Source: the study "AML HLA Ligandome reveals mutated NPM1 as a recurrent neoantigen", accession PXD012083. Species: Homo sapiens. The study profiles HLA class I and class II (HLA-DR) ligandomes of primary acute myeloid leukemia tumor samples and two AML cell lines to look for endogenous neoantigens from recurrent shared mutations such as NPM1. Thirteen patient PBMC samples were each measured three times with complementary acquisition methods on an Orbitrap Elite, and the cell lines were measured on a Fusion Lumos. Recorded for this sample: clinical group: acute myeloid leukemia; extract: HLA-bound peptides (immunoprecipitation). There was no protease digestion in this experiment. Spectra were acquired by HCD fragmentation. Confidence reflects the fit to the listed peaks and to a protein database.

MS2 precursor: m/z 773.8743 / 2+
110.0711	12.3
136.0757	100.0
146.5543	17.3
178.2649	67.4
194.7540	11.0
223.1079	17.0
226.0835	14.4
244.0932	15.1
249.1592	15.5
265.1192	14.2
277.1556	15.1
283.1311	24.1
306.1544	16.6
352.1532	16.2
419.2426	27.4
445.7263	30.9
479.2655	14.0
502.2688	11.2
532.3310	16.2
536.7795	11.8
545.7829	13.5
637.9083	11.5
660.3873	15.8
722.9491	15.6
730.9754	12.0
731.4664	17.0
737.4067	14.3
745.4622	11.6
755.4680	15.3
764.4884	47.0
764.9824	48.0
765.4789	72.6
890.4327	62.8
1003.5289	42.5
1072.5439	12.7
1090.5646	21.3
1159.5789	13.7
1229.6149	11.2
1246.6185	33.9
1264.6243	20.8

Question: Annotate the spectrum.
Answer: immonium H 110.07, immonium Y 136.08, int QD 244.09, y2-H2O 265.12, y2 283.13, b3 306.15, y3-H2O 352.15, b4 419.24, b8 2+ 445.73, b9 2+ 502.27, b5 532.33, b10-H2O 2+ 536.78, b10 2+ 545.78, b6 660.39, b8 890.43, b9 1003.53, b10-H2O 1072.54, b10 1090.56, b11-H2O 1159.58, b12-H2O 1246.62, b12 1264.62

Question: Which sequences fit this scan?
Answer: PAHLLQDDISSSYT - 0.99

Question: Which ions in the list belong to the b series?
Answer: b3, b4, b5, b6, b8, b9, b10 and b12.